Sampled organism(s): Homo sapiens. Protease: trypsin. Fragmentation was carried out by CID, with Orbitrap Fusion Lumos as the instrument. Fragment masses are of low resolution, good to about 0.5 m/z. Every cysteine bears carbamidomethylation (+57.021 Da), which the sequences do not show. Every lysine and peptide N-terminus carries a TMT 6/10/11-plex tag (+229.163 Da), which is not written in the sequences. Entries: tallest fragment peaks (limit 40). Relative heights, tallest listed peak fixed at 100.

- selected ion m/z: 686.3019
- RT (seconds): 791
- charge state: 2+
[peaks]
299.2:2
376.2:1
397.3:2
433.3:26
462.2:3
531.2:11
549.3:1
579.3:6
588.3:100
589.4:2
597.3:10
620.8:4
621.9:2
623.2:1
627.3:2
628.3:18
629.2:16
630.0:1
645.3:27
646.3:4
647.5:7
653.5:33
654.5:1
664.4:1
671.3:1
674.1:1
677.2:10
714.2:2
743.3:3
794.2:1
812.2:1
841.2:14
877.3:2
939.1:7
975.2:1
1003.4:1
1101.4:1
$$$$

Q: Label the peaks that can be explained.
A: 433.3 y2+ +GK | 645.3 y4+ +PD | 397.3 b1+ +S(ph) | 939.1 b5+ | 531.2 y3-NH3+ | 628.3 y4-NH3+ | 462.2 b2-H3PO4+ | 841.2 b5-H3PO4+ | 677.2 precursor-H2O++ | 646.3 y4+ iso1

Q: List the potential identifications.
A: S(ph)YS(ph)PDGK
Certainty: 0.99

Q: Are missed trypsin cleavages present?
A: No.